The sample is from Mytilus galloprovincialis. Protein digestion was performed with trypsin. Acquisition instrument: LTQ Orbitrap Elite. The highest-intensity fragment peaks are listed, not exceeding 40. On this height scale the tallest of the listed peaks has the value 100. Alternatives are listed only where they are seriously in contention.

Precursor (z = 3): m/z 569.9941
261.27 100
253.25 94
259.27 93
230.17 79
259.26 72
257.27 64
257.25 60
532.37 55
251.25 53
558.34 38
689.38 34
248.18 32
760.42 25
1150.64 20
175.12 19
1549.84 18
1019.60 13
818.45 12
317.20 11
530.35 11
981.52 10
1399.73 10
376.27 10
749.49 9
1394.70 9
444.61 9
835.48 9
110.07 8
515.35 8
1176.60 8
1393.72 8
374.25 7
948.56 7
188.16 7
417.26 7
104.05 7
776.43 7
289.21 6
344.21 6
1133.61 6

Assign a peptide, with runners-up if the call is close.
- [TMT6plex]-SQIMALSTDK[TMT6plex]R | 0.99

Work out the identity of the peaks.
175.12  y1
532.37  y2
835.48  y5
948.56  y6
1019.60  y7
1150.64  y8
317.20  b1
558.34  b3
689.38  b4
760.42  b5
1176.60  b9
515.35  y2-17
818.45  y5-17
1133.61  y8-17
289.21  a1
417.26  a2
530.35  a3
104.05  imm. M
230.17  tag ion

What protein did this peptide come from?
BSD domain-containing protein (MGAL_10B012331, A0A8B6DC02), residues 161 to 171.

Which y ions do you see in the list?
y1, y2, y5, y6, y7 and y8.

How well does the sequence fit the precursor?
The calculated m/z equals 569.9991; accordingly, the error equals -8.8 ppm.

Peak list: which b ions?
b1, b3, b4, b5 and b9.